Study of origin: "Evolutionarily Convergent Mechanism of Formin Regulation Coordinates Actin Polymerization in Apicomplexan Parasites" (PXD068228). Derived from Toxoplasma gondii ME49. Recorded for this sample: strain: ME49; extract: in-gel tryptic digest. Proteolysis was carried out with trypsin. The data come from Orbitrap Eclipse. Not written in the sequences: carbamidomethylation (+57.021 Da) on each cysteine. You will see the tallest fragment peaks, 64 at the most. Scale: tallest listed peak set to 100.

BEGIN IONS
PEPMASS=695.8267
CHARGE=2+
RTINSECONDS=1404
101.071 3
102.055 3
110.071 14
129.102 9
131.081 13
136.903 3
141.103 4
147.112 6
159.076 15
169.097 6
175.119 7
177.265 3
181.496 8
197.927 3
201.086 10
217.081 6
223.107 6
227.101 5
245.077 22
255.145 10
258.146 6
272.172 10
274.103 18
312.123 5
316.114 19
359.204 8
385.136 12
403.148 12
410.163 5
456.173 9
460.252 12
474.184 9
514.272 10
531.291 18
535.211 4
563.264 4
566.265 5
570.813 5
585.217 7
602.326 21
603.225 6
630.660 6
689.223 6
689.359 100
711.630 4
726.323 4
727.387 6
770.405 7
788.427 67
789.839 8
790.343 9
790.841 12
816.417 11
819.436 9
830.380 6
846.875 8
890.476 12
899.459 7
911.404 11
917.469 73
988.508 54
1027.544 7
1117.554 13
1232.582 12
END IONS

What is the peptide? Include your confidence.
SADEAEVSAATSPR
Est. probability: 0.99
Close rivals: -

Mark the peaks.
102.055 Imm-E | 131.081 a2 | 159.076 b2 | 175.119 y1 | 201.086 int. EA | 217.081 int. DE-CO | 245.077 int. DE | 255.145 y2-NH3 | 258.146 int. VSA | 272.172 y2 | 274.103 b3 | 316.114 int. ADE | 359.204 y3 | 385.136 b4-H2O | 403.148 b4 | 456.173 b5-H2O | 460.252 y4 | 474.184 b5 | 531.291 y5 | 585.217 b6-H2O | 602.326 y6 | 603.225 b6 | 689.359 y7 | 788.427 y8 | 899.459 y9-H2O | 917.469 y9 | 988.508 y10 | 1117.554 y11 | 1232.582 y12

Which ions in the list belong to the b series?
b2, b3, b4, b5 and b6.

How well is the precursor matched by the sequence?
The calculated m/z equals 695.8259; accordingly, the error equals +1.2 ppm.

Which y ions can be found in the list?
y1, y2, y3, y4, y5, y6, y7, y8, y9, y10, y11 and y12.